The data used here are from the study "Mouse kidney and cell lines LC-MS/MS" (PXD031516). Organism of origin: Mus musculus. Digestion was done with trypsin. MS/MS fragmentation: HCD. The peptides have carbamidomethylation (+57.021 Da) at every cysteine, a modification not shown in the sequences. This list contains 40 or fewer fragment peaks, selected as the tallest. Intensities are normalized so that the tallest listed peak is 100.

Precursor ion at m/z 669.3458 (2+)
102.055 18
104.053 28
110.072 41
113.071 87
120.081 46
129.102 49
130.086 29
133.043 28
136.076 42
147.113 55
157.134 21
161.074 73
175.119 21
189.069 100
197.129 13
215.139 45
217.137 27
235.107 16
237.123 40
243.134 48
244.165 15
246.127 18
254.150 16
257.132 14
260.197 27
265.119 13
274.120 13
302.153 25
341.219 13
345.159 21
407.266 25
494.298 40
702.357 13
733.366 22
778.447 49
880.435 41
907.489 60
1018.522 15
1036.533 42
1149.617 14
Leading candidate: GMLEEGNLSFLK, almost certain, 99%
Modifications: none
Theoretical neutral mass: 1336.6697 Da
Mass error: +5.5 ppm
Matched intensity: 61%
Bonds covered: 8 of 11
From protein: Caspase-8 (Casp8, O89110)
Precursor neutral mass: 1336.677 Da
Labelled peaks:
147.113: y1
260.197: y2
407.266: y3
494.298: y4
778.447: y7
907.489: y8
1036.533: y9
1149.617: y10
189.069: b2
302.153: b3
129.102: y1-H2O
130.086: y1-NH3
1018.522: y9-H2O
161.074: a2
215.139: internal LE-CO
235.107: internal SF
243.134: internal LE
102.055: Imm-E
104.053: Imm-M
120.081: Imm-F